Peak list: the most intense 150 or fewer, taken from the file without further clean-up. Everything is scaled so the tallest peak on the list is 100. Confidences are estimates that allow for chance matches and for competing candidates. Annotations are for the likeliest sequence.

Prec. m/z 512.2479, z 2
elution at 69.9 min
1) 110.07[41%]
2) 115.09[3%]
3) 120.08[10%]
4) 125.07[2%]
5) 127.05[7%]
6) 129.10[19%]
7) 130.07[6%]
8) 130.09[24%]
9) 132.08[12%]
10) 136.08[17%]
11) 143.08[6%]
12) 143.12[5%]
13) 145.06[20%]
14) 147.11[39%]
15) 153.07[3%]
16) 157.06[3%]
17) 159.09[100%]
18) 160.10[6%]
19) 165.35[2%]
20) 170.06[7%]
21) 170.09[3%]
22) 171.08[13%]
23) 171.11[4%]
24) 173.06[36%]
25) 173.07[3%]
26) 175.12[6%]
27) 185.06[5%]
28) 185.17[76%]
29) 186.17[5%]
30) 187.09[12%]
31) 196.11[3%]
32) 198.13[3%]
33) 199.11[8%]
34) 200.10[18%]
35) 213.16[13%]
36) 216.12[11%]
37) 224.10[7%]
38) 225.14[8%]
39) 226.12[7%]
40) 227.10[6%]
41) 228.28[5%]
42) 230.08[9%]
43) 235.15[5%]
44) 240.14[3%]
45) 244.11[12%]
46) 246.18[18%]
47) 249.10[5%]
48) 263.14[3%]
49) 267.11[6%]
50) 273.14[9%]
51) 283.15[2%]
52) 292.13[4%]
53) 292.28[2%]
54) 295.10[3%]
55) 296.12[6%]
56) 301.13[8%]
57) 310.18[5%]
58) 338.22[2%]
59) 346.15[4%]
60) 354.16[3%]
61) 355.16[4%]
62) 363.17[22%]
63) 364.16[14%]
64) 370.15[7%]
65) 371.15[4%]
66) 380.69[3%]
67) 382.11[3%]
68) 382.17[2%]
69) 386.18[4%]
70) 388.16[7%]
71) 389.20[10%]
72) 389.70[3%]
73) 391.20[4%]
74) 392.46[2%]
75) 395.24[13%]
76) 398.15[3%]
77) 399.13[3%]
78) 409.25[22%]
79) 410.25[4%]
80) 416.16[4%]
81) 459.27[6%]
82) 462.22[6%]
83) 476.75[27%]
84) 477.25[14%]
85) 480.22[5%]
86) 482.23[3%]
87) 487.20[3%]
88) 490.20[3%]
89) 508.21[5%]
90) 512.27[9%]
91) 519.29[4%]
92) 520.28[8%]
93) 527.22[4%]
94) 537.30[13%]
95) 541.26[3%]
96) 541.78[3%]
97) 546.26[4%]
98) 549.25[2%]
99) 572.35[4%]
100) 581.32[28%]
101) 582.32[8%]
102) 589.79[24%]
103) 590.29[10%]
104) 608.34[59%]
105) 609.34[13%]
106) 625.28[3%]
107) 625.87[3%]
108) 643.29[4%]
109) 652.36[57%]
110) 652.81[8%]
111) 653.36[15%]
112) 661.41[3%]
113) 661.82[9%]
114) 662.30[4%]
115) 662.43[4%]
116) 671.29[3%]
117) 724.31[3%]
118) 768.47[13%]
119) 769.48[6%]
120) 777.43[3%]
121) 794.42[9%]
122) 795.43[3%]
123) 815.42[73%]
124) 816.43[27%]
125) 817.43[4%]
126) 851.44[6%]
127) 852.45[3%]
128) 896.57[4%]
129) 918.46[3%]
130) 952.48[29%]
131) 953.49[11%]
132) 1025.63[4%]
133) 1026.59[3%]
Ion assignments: y1 (147.11), y2 (246.18), y3 (409.25), y4 (537.30), y5 (608.34), y6 (794.42), y7 (851.44), b2 (173.06), b3 (230.08), b4 (416.16), b5 (487.20), y1-H2O (129.10), y1-NH3 (130.09), y4-H2O (519.29), y4-NH3 (520.28), y6-NH3 2+ (389.20), b4-H2O (398.15), a2 (145.06), a4 (388.16), internal GGW (301.13), internal AQY (363.17), internal WAQ (386.18), internal QYV (391.20), internal WAQY (549.25), imm(Y) (136.08), imm(W) (159.09), imm(W) M+1 (160.10), y6-NH3 2+ M+1 (389.70), y3 M+1 (410.25), y5 M+1 (609.34), y6 M+1 (795.43), y7 M+1 (852.45)
Top hit: DGGWAQYVK (high, 99%)
Modifications: none
Formula: C47H66N12O14
Calculated mass: 1022.4821 Da
Precursor mass error: -0.9 ppm
Backbone bonds with an ion: 7 of 8
Taxon: Bombyx mori
Neutral mass: 1022.481 Da

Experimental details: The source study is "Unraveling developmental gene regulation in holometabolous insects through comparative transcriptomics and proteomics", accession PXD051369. Organism(s): Bombyx mori. Conditions of this sample: material: whole animal; time: pupa, day 3 post-pupation; stage: pupa. Enzymatic digestion was performed using trypsin. The spectra come from Orbitrap Exploris 480, and fragmentation was by HCD.